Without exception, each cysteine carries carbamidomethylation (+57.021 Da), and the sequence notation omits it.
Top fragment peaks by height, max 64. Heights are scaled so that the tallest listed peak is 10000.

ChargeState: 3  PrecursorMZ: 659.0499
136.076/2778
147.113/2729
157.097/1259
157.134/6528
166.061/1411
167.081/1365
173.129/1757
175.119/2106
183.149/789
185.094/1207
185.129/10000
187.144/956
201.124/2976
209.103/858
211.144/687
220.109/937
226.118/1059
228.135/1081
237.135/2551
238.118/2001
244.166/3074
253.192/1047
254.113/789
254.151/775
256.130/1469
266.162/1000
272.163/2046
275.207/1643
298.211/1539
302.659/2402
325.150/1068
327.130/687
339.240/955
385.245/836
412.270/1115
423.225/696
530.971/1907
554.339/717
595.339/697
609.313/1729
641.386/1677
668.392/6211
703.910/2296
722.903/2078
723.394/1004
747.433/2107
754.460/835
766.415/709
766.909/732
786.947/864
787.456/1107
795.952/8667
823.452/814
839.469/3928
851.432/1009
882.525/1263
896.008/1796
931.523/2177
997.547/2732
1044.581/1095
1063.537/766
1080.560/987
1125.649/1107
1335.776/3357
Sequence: IALSPSAPLKDQLSAAHKK
How sure: firm
Chemical formula: C88H151N25O26 | Monoisotopic mass: 1974.1262 Da | Explained intensity: 68% | Bonds covered: 15 of 18 | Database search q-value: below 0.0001 | Protein match: Beta-ureidopropionase (EmuJ_000482700, A0A068XZC7) | Position in protein: 76-94 | Measured neutral mass: 1974.128 Da
Peaks accounted for: y1 = 147.113, int(SP-CO) = 157.097, a2 = 157.134, int(SP-H2O) = 167.081, int(LS-CO) = 173.129, int(PL-CO) = 183.149, int(SP) = 185.094, b2 = 185.129, int(LS) = 201.124, int(AH) = 209.103, int(PL) = 211.144, int(PSA-H2O) = 238.118, int(ALS-H2O) = 254.151, int(PSA) = 256.130, int(HK) = 266.162, int(ALS) = 272.163, y2 = 275.207, b3 = 298.211, int(PLK) = 339.240, b4 = 385.245, y3 = 412.270, y5 = 554.339, y12++ = 668.392, y13++ = 703.910, y14++ = 747.433, y7 = 754.460, y15-H2O++ = 786.947, y15++ = 795.952, y16++ = 839.469, y8 = 882.525, y17++ = 896.008, y18++ = 931.523, y9 = 997.547, y10 = 1125.649, y12 = 1335.776

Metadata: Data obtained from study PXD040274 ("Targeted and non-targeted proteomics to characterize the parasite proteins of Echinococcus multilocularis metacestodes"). Source organism: Echinococcus multilocularis. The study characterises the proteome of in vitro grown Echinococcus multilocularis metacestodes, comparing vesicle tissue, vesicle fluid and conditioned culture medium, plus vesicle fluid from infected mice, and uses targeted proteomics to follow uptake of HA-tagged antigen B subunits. The sample: material: metacestode vesicle tissue; method: nanoLC C18, Q Exactive, data-dependent label-free. The proteins had been digested by trypsin. Ion dissociation was performed by HCD.